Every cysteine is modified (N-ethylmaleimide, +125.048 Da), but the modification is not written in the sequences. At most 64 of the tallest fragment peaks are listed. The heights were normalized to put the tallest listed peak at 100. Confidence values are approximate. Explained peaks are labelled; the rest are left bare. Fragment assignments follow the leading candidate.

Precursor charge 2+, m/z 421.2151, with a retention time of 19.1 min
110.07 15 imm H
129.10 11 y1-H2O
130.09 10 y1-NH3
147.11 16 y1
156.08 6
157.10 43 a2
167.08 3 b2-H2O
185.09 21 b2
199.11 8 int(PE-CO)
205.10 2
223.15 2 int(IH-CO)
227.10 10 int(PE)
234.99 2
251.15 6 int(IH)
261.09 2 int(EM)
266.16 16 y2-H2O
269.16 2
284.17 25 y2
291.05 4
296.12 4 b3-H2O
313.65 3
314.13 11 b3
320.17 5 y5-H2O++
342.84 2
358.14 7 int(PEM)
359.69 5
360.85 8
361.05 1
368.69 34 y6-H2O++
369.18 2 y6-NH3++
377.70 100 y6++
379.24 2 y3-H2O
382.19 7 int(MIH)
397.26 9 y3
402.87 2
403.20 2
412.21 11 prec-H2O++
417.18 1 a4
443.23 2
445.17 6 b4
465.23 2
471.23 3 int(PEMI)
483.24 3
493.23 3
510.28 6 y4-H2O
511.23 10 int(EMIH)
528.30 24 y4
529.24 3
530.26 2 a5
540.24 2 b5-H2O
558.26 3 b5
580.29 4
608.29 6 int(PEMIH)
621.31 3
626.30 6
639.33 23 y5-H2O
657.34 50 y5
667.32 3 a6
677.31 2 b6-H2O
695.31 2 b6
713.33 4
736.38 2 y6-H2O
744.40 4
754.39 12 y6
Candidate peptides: {"SPEMIHK": "very strong, 99%"}
Monoisotopic mass: 840.4164 Da | Precursor error: -0.9 ppm | Explained intensity: 88% | Backbone bonds with an ion: 6 of 6 | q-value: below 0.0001 | Precursor neutral mass: 840.416 Da | Termini: one end was not made by the enzyme | Order not fixed by the main ion series: none

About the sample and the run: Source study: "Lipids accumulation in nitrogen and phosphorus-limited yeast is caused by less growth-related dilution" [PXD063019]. Organisms in this study: Yarrowia lipolytica and Rhodotorula toruloides. Conditions of this sample: strain: IFO0880; material: cells; method: label-free data-dependent acquisition, Orbitrap Fusion Lumos. The protease here was trypsin. Precursors were fragmented using HCD.